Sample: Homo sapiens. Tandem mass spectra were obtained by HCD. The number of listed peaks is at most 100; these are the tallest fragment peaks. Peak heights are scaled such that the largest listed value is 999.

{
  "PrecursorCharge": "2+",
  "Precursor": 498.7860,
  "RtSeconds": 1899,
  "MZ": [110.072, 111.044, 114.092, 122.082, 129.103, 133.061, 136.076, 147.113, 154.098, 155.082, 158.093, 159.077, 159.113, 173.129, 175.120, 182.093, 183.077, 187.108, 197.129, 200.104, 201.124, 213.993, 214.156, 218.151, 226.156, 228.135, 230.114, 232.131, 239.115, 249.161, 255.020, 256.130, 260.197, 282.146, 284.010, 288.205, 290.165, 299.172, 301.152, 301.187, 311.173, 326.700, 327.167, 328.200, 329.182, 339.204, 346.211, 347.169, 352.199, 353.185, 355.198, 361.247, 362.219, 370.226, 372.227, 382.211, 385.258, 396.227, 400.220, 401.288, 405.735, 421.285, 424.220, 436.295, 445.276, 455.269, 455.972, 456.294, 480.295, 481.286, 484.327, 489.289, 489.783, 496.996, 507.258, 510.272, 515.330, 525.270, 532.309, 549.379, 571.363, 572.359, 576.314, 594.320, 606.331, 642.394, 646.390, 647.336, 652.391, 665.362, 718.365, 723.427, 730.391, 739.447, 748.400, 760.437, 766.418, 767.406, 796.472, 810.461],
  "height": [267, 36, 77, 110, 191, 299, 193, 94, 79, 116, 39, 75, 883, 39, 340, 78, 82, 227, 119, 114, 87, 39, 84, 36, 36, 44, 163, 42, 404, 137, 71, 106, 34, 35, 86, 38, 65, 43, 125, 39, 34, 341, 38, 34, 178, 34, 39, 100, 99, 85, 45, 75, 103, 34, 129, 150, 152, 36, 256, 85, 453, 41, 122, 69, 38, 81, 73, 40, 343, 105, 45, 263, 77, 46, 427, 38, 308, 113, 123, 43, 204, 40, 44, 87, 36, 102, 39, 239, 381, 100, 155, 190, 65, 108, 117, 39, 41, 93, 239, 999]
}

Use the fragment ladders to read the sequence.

For the precursor at m/z 498.7860 in charge state 2+, the neutral mass is 995.557 Da.

y-ion series, C-terminus onward, starting at 19.018 (water plus a proton):
y1 175.120: +156.102 = R
y2 288.205: +113.085 = L/I
y3 401.288: +113.083 = L/I
y4 515.330: +114.042 = N
y5 652.391: +137.061 = H
y6 723.427: +71.036 = A
y7 810.461: +87.034 = S
From the final y ion to the full peptide (MH+): 186.10 = tentatively S + V, order unknown

The steps fix [gap 186.10]SAHNLLR, where a mass stands for residues that they leave open. Mass does not tell L from I, so L stands for either.

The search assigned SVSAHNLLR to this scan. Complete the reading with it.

186.10 = SV (calculated 186.100)
Whole peptide: calculated 995.551 Da, measured 995.557.

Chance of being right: 0.99
Labelled peaks: 175.120 [y1]; 288.205 [y2]; 401.288 [y3]; 515.330 [y4]; 652.391 [y5]; 326.700 [y5^2]; 723.427 [y6]; 362.219 [y6^2]; 810.461 [y7]; 405.735 [y7^2]; 455.269 [y8^2]; 187.108 [b2]; 158.093 [y1-17]; 256.130 [b3-18]; 327.167 [b4-18]; 159.113 [a2]; 489.783 [precursor-18^2]; 110.072 [immonium H]